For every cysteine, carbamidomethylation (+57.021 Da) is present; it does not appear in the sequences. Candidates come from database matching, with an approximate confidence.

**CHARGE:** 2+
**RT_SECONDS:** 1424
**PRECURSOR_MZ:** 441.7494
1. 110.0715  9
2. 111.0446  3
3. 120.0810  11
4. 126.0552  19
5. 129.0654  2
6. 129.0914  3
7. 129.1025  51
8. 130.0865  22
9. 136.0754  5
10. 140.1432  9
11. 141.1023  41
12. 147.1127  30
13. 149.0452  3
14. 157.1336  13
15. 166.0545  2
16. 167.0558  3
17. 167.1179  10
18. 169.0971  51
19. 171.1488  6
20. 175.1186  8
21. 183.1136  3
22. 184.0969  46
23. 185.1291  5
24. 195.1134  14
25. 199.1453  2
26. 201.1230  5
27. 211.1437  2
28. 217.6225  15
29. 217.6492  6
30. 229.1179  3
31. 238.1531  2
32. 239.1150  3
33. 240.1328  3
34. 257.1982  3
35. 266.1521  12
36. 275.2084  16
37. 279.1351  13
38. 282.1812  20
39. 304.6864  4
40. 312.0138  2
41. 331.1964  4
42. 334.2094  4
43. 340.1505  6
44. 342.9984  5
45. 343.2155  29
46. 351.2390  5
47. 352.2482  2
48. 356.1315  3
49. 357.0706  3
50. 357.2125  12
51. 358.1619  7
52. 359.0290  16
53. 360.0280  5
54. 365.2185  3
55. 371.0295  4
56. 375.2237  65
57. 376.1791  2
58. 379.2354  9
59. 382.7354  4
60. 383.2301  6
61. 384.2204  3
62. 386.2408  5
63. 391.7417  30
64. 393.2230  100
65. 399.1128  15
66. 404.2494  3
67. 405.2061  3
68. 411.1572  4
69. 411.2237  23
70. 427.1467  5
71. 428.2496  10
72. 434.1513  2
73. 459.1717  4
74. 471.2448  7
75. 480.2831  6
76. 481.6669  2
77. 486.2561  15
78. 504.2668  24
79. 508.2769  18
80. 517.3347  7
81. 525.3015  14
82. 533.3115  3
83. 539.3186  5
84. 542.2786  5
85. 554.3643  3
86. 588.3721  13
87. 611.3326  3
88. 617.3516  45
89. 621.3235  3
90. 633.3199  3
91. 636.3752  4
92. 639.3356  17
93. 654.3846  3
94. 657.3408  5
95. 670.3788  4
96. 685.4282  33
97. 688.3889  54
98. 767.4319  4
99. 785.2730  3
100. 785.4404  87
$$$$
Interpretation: PPALEK(succ)K (confidence 0.90)
Modifications: succinylation on K6
Precursor error: -1.8 ppm
Bonds covered: 6 of 6
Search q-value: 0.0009
Protein match: NAD(P)H-hydrate epimerase (Naxe, Q8K4Z3)
Organism: Mus musculus
Precursor neutral mass: 881.484 Da
Peptide ends: one end was not made by the enzyme
Order taken from the database: none
Fragment annotation:
393.2230 → y6^2+
785.4404 → y6
375.2237 → y2
688.3889 → y5
129.1025 → y1-18
169.0971 → int PA
617.3516 → y4
141.1023 → int PA-28
147.1127 → y1
504.2668 → y3
411.2237 → int PALE
130.0865 → y1-17
282.1812 → int PAL
508.2769 → b5
639.3356 → int PALEK(succ)
486.2561 → y3-18
195.1134 → b2
157.1336 → int AL-28
266.1521 → b3
357.2125 → y2-18
167.1179 → a2
379.2354 → b4
471.2448 → int LEK(succ)
358.1619 → int EK(succ)
340.1505 → int EK(succ)-18
480.2831 → a5
542.2786 → int ALEK(succ)
351.2390 → a4
185.1291 → int AL
767.4319 → y6-18
670.3788 → y5-18
384.2204 → y6-18^2+
238.1531 → a3

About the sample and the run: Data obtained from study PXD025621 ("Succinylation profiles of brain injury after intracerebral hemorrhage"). The sample analysed here came from Mus musculus. The sample: strain: C57BL/6; material: brain tissue; treatment: sham (saline injection); time: 3 days after surgery; extract: succinyllysine-enriched peptides. The digesting enzyme was trypsin. How were the spectra acquired? On Q Exactive HF, using HCD.